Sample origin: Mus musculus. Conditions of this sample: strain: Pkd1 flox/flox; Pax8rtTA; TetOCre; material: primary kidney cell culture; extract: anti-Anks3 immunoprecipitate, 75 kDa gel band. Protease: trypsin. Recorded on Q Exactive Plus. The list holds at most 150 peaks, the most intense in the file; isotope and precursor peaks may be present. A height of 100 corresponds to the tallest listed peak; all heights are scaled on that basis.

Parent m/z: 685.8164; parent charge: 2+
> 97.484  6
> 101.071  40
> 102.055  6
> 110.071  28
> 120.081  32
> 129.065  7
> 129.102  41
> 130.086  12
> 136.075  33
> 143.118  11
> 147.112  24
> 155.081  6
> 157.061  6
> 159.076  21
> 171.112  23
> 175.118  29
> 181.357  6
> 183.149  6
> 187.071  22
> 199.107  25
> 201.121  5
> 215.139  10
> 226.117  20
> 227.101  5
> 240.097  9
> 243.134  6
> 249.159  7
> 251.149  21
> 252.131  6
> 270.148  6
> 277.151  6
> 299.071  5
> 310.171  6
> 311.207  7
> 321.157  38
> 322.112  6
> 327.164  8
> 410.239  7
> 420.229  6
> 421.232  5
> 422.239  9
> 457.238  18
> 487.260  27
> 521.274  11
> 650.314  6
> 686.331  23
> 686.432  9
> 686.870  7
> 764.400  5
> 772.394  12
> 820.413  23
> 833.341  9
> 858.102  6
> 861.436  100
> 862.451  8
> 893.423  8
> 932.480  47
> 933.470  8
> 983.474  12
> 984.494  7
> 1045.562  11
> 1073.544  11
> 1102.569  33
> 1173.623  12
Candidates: {"GENSYGLETVC[Propionamide]K": 0.90}
Modifications: propionamide on C11 | Backbone bonds with an ion: 8 of 11 | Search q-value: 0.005 | Precursor neutral mass: 1369.618 Da
Labelled peaks:
147.112 → y1
321.157 → y2
420.229 → y3
521.274 → y4
650.314 → y5
820.413 → y7
983.474 → y8
187.071 → b2
129.102 → y1-H2O
130.086 → y1-NH3
833.341 → b8-NH3
159.076 → a2
102.055 → E immonium
136.075 → Y immonium